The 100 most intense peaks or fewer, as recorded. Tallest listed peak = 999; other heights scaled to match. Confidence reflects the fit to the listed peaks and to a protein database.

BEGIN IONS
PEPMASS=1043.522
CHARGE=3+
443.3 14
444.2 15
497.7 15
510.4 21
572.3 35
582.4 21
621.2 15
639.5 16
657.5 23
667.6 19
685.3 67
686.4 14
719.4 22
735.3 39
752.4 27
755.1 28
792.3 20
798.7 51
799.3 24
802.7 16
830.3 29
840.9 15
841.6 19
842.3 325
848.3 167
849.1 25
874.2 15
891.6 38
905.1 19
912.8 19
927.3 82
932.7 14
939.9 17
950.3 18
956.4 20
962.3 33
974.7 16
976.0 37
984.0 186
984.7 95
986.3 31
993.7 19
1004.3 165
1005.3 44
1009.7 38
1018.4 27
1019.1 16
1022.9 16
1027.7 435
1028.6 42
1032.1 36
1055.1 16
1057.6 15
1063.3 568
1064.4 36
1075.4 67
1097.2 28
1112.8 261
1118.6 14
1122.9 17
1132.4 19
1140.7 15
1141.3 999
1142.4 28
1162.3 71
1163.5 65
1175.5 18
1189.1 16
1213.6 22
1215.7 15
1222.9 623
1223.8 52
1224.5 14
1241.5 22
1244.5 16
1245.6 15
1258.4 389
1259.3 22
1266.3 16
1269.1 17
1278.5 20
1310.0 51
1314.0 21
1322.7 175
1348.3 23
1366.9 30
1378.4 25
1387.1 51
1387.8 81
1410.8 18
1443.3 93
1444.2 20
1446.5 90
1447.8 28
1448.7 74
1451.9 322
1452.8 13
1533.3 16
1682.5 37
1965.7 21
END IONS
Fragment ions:
| m/z | ion |
|---|---|
| 752.4 | y6 |
| 582.4 | y10 2+ |
| 842.3 | y15 2+ |
| 891.6 | y16 2+ +V |
| 927.3 | y17 2+ +A |
| 984.0 | y18 2+ +N |
| 1027.7 | y19 2+ +S |
| 1063.3 | y20 2+ +A |
| 1112.8 | y21 2+ +V |
| 1141.3 | y22 2+ +G |
| 1222.9 | y23 2+ +Y |
| 1322.7 | y25 2+ +EA |
| 1387.1 | y26 2+ +E |
| 1451.9 | y27 2+ +E |
| 685.3 | b6 |
| 848.3 | b7 +Y |
| 1004.3 | b9 +GV |
| 1075.4 | b10 +A |
| 1162.3 | b11 +S |
| 1446.5 | b14 +NAV |
| 1965.7 | b19 |
| 1310.0 | b25 2+ |
| 735.3 | y6-NH3 |
| 1018.4 | y19-H2O 2+ |
| 1213.6 | y23-H2O 2+ |
| 1443.3 | y27-NH3 2+ |
| 830.3 | b7-H2O |
| 986.3 | b9-H2O |
| 1258.4 | y24 2+ or b12-H2O |
| 686.4 | b6 13C |
| 849.1 | b7 13C |
| 1005.3 | b9 13C |
Plausible peptides:
  LIEEEAYGVASNAVSSDDDGIKILELYSK - 99%
Modifications: none; Explained intensity: 76%; Cleavages seen: 15 of 28; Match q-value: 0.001

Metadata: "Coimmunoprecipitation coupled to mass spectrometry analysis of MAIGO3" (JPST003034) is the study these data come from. Organism: Arabidopsis thaliana. enzyme=trypsin. Acquisition was done on LTQ Orbitrap. Low-resolution MS/MS; allow 0.5 m/z on fragment masses.